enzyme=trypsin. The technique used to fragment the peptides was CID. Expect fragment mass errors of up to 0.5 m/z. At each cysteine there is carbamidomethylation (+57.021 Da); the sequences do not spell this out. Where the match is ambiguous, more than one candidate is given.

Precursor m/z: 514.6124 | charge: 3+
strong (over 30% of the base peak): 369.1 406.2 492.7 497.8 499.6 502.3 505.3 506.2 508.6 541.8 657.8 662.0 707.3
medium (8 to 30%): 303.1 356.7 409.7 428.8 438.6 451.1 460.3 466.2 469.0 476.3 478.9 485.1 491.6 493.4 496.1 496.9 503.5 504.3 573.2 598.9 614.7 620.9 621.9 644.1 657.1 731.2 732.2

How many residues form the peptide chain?
14 residues.

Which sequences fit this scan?
1) KSAQHCVSALLTAR (very strong)

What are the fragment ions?
460.3 -> y4; 573.2 -> y5; 496.1 -> y9(2+); 707.3 -> y13(2+); 356.7 -> b6(2+); 406.2 -> b7(2+); 485.1 -> b9(2+); 541.8 -> b10(2+); 508.6 -> p-18(3+)